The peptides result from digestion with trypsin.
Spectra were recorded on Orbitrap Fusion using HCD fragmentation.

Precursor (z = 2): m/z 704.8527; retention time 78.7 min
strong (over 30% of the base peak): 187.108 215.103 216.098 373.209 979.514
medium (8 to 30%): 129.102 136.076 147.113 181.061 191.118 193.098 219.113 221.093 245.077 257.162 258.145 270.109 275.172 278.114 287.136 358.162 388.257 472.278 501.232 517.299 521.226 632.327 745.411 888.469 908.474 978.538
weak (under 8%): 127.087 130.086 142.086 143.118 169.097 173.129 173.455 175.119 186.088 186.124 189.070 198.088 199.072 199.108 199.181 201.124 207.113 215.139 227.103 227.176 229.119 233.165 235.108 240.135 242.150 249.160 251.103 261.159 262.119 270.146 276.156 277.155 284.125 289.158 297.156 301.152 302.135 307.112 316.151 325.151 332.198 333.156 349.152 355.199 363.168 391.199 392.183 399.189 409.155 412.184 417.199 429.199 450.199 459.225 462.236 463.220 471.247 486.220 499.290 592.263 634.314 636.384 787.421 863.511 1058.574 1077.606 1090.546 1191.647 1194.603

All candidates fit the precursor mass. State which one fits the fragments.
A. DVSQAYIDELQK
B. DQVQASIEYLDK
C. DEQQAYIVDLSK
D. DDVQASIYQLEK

A

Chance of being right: 99%
Peak assignments: 147.11 = y1 +K, 275.17 = y2 +Q, 388.26 = y3 +L, 517.30 = y4 +E, 632.33 = y5 +D, 745.41 = y6 +I, 373.21 = y6(2+), 908.47 = y7 +Y, 979.51 = y8 +A, 1194.60 = y10 +SQ, 215.10 = b2 +DV, 302.14 = b3 +S, 501.23 = b5 +QA, 129.10 = y1-H2O, 130.09 = y1-NH3, 257.16 = y2-H2O, 258.15 = y2-NH3, 499.29 = y4-H2O, 1090.55 = y9-NH3, 284.13 = b3-H2O, 412.18 = b4-H2O, 187.11 = a2, 198.09 = int. SQ-H2O, 201.12 = int. ID-CO, 207.11 = int. AY-CO, 216.10 = int. SQ, 229.12 = int. ID, 235.11 = int. AY, 242.15 = int. LQ, 245.08 = int. DE, 249.16 = int. YI-CO, 277.16 = int. YI, 287.14 = int. SQA, 358.16 = int. IDE, 363.17 = int. QAY, 392.18 = int. YID, 450.20 = int. SQAY, 463.22 = int. AYID, 471.25 = int. IDEL, 486.22 = int. DELQ, 521.23 = int. YIDE, 136.08 = immonium Y